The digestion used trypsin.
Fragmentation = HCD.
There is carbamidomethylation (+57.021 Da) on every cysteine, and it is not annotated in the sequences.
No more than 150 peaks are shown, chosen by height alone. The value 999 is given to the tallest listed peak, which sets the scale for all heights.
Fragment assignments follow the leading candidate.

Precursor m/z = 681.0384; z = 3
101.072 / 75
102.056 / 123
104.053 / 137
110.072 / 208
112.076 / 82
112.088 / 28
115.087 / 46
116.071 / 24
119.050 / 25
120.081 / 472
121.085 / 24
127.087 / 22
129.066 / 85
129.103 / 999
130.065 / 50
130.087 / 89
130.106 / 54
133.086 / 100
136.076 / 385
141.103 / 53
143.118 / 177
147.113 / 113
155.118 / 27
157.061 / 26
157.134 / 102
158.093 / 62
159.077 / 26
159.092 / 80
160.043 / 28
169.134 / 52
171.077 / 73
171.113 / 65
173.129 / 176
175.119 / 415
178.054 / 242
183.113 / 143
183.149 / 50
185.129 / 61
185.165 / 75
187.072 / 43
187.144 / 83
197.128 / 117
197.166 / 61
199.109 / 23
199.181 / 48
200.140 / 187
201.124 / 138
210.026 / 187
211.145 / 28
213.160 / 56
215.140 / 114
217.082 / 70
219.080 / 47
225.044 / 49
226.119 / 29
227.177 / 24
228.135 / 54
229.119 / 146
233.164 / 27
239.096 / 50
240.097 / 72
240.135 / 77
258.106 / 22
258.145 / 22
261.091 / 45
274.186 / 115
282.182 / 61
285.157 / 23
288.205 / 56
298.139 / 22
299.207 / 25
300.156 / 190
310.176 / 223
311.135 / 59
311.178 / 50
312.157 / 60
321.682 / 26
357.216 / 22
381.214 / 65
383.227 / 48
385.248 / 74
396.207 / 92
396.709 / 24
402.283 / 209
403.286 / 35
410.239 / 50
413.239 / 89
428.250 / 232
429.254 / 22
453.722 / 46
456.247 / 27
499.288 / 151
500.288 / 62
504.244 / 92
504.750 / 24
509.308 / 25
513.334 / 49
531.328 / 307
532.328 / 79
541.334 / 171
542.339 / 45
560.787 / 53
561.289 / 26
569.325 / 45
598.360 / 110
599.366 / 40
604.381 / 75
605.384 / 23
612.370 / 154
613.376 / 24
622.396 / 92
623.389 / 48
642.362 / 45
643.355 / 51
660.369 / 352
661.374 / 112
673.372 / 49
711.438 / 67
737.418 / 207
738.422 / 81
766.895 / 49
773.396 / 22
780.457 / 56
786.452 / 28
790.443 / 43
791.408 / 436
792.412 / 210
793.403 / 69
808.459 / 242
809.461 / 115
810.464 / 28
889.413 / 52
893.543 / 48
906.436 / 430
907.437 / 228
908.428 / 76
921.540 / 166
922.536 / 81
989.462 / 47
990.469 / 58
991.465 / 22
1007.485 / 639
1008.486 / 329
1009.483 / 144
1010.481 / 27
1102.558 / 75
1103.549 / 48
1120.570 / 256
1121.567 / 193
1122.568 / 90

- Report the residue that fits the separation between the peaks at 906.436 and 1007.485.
  Peak-to-peak difference 101.049; matches threonine (T), residue mass 101.048.

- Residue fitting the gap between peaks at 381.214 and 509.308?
  The spacing comes out at 128.094. That corresponds to lysine (K), residue mass 128.095.

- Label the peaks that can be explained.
  175.119 → y1
274.186 → y2
402.283 → y3
531.328 → y4
660.369 → y5
791.408 → y6
396.207 → y6^2
906.436 → y7
453.722 → y7^2
1007.485 → y8
504.244 → y8^2
1120.570 → y9
560.787 → y9^2
766.895 → y13^2
310.176 → b3
381.214 → b4
509.308 → b5
622.396 → b6
737.418 → b7
808.459 → b8
921.540 → b9
158.093 → y1-NH3
642.362 → y5-H2O
321.682 → y5-H2O^2
773.396 → y6-H2O
889.413 → y7-NH3
989.462 → y8-H2O
990.469 → y8-NH3
1102.558 → y9-H2O
604.381 → b6-H2O
790.443 → b8-H2O
183.113 → a2
282.182 → a3
780.457 → a8
893.543 → a9
143.118 → int(VA-CO)
157.134 → int(AI-CO)
159.077 → int(DA-CO)
171.113 → int(VA)
185.129 → int(AI)
187.072 → int(DA)
187.144 → int(LT-CO)
197.128 → int(LT-H2O)
199.181 → int(IL-CO)
200.140 → int(AK)
201.124 → int(LD-CO)
215.140 → int(LT)
217.082 → int(TD)
227.177 → int(IL)
229.119 → int(LD)
240.135 → int(EK-H2O)
258.145 → int(EK)
261.091 → int(ME)
299.207 → int(VAK)
300.156 → int(LDA)
357.216 → int(KLD)
413.239 → int(LDAI)
428.250 → int(AKLD)
101.072 → imm. Q
102.056 → imm. E
104.053 → imm. M
112.088 → imm. R-NH3
311.178 → b3+i
396.709 → y6^2+i
403.286 → y3+i
429.254 → int(AKLD)+i
504.750 → y8^2+i
532.328 → y4+i
561.289 → y9^2+i
605.384 → b6-H2O+i
661.374 → y5+i
738.422 → b7+i
792.412 → y6+i
809.461 → b8+i
810.464 → b8+2i
907.437 → y7+i
922.536 → b9+i
991.465 → y8-NH3+i
1008.486 → y8+i
1009.483 → y8+2i
1010.481 → y8+3i
1121.567 → y9+i
1122.568 → y9+2i

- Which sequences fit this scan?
  #1 (pyro)-QVVAKLDAILTDMEEKVR [very strong]

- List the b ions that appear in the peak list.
  b3, b4, b5, b6, b7, b8 and b9.

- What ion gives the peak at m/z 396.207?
  The annotation at m/z 396.207 is y6^2, which stands for the last 6 residues (MEEKVR), charge 2+.